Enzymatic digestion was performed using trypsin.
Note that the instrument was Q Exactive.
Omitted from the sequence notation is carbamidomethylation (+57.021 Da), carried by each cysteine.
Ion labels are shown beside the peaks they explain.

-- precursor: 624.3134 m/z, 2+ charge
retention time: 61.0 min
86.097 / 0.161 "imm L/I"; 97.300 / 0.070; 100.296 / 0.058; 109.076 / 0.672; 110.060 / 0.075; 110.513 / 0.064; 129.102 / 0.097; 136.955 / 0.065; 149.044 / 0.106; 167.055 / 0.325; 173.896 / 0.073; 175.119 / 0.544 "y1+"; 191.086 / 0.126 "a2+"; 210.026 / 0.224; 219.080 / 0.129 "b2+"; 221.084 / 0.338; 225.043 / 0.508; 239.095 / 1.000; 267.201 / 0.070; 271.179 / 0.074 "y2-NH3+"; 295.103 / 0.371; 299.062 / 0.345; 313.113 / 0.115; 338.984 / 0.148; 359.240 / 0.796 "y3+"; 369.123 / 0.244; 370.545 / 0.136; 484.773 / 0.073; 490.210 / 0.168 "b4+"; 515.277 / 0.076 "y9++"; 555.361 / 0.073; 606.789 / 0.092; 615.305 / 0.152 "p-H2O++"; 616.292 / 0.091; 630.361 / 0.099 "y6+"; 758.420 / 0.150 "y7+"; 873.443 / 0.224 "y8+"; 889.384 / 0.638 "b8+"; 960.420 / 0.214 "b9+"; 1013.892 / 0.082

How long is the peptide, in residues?
Residues: 11.

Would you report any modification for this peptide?
No, none to report.

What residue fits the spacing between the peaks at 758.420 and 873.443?
Measured gap 115.023 versus residue mass 115.027: a match to aspartate (D).

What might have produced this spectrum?
SMRDQVGDAIR (confidence 99%)

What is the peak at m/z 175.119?
At m/z 175.119 the ion is y1+, which denotes the last residue (R), charge 1+.